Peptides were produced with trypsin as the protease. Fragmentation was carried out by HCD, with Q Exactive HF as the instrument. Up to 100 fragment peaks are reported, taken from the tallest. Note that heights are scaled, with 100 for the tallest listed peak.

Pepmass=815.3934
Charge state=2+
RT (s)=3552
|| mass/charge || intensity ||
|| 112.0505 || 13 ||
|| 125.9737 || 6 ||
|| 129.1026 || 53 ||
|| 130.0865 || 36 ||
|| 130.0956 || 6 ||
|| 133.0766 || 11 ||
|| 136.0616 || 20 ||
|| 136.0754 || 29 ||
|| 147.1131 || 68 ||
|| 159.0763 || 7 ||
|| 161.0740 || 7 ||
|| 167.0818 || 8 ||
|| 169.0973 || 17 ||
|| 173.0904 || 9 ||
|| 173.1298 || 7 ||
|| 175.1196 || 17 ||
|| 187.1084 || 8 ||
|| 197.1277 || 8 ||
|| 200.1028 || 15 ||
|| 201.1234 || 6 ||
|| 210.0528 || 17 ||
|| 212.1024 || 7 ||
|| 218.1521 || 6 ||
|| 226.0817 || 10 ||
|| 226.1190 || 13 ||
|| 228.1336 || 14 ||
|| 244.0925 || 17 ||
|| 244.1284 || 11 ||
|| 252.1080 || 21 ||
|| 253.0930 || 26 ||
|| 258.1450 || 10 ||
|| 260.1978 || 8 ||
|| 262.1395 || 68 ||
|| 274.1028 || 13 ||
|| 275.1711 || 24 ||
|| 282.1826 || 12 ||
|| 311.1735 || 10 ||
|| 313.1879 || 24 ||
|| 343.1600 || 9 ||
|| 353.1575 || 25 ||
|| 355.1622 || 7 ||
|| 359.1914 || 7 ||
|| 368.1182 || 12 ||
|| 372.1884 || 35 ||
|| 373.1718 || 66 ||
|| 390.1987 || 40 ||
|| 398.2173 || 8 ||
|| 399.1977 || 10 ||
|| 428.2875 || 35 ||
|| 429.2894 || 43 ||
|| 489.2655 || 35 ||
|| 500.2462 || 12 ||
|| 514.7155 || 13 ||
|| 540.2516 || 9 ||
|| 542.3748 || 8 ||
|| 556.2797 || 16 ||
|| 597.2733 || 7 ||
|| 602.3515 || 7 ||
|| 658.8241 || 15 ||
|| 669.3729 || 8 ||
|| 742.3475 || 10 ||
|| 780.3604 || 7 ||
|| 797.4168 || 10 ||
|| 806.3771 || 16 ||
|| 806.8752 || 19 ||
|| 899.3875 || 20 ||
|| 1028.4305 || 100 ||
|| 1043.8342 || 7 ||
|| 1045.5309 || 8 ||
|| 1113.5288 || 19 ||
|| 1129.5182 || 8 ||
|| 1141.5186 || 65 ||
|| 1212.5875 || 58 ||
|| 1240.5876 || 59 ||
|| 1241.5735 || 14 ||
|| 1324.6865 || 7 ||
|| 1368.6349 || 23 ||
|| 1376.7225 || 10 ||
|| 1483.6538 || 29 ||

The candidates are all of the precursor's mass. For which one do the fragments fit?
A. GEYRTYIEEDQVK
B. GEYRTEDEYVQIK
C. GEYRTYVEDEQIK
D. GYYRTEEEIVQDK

D: GYYRTEEEIVQDK. Counting the matched b and y ions gives 5 for A, 4 for B, 4 for C and 14 for D.

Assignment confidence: 0.99
Explained peaks:
y_1-H2O: 129.1026
y_1-NH3: 130.0865
imm(Y): 136.0754
y_1: 147.1131
int(VQ): 228.1336
int(QD): 244.0925
y_2-H2O: 244.1284
y_2: 262.1395
int(VQD): 343.1600
y_3-H2O: 372.1884
y_3-NH3: 373.1718
y_3: 390.1987
y_4: 489.2655
b_8++: 514.7155
b_4: 540.2516
y_5: 602.3515
b_12++: 742.3475
prec-H2O++: 806.3771
prec-NH3++: 806.8752
b_7: 899.3875
b_8: 1028.4305
b_9: 1141.5186
a_10: 1212.5875
b_10: 1240.5876
b_11: 1368.6349
b_12: 1483.6538